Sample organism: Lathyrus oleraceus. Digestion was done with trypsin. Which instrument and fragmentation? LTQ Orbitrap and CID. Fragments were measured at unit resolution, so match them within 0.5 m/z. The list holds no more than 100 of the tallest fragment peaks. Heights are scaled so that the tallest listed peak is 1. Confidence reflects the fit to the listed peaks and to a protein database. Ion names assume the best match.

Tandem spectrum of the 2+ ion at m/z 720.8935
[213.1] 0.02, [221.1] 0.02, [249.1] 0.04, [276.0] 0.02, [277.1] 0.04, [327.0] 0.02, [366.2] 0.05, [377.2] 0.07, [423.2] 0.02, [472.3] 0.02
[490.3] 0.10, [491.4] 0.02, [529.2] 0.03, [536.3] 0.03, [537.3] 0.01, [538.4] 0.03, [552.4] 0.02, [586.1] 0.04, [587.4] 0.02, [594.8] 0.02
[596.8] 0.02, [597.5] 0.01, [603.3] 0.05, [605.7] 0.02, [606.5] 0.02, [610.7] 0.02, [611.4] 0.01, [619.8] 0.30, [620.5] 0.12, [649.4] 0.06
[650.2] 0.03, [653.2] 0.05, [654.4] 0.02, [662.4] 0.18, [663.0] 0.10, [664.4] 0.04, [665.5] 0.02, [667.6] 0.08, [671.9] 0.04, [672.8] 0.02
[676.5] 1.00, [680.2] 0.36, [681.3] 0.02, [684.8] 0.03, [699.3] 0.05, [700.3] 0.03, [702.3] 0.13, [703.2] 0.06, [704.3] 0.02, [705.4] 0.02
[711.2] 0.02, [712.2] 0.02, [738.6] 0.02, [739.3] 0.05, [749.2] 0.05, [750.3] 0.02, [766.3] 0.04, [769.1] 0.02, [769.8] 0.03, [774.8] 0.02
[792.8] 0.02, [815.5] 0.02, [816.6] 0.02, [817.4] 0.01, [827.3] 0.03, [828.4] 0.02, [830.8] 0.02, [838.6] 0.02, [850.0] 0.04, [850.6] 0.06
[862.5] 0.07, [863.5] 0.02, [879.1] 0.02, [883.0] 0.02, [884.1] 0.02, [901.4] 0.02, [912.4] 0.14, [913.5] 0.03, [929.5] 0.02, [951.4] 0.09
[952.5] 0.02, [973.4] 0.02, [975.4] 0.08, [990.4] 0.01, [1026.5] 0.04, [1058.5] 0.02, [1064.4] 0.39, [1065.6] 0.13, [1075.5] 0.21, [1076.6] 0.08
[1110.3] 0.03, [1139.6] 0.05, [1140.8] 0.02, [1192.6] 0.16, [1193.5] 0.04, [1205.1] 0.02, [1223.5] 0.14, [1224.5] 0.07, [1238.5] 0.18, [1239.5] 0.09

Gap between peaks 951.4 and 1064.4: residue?
The gap amounts to 113.0; the matching residue is leucine or isoleucine (L/I) at residue mass 113.1.

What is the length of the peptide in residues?
The peptide has 12 residues.

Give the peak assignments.
y3 at 366.2; y4 at 529.2; y6 at 739.3; y8 at 951.4; y9 at 1064.4; y10 at 1192.6; y10++ at 596.8; b2 at 249.1; b3 at 377.2; b4 at 490.3; b6 at 702.3; b8 at 912.4; b9 at 1075.5; b10 at 1238.5; b10++ at 619.8; b11++ at 676.5; a2 at 221.1; b4 isotope at 491.4; b6 isotope at 703.2; b8 isotope at 913.5; y8 isotope at 952.5; y9 isotope at 1065.6; b9 isotope at 1076.6; y10 isotope at 1193.5; b10 isotope at 1239.5

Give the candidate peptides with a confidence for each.
TFKLPDPIYYIA
Reliability: firm, 99%